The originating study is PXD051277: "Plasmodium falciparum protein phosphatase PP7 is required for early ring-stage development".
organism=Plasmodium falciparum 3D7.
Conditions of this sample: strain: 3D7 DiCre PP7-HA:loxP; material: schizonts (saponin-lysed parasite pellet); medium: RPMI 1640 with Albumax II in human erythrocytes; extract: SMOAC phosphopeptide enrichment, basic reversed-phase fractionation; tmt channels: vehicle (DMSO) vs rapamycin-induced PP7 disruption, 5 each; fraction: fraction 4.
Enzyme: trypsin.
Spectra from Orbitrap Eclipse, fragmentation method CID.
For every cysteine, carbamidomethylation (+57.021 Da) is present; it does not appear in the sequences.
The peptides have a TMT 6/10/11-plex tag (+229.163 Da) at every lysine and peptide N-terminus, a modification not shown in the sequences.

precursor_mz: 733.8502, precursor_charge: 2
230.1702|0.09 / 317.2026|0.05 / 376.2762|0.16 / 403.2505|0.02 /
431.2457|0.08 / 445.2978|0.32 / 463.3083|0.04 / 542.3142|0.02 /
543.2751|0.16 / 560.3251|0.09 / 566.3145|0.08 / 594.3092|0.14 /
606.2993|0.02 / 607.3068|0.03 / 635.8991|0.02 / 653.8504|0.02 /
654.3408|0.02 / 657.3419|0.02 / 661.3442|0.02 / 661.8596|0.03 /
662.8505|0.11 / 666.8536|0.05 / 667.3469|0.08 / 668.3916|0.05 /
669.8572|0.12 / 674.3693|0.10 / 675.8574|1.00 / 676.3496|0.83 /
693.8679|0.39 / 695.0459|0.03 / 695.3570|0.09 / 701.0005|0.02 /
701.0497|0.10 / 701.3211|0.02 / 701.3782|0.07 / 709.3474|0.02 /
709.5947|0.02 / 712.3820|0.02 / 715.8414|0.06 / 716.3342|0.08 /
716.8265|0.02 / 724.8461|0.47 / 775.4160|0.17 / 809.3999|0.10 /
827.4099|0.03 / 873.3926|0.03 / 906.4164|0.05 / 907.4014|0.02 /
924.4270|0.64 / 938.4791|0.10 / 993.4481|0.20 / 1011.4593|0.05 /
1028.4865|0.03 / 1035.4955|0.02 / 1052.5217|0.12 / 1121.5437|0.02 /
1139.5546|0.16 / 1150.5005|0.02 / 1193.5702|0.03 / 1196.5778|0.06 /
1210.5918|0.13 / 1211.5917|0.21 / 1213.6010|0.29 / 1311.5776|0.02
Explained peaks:
y1 376.2762
y2 543.2751
y5 873.3926
y7 1150.5005
b1 317.2026
b2 431.2457
b3 594.3092
b4 695.3570
b5 809.3999
b6 924.4270
y2-H3PO4 445.2978
y3-H3PO4 560.3251
y4-H3PO4 674.3693
y5-H3PO4 775.4160
y6-H3PO4 938.4791
y7-H3PO4 1052.5217
b6-H2O 906.4164
b6-NH3 907.4014
b7-H3PO4 993.4481
a2 403.2505
a3 566.3145
precursor-H2O^2+ 724.8461
whole tag 230.1702
Sequence: SNYTNDS(+79.97)K (high)
Calculated monoisotopic mass: 1465.6856 Da
Mass error: +0.2 ppm
Explained intensity: 43%
Bond coverage: 7 of 7
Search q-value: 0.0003
Neutral mass: 1465.686 Da
Stretches of unproven order: none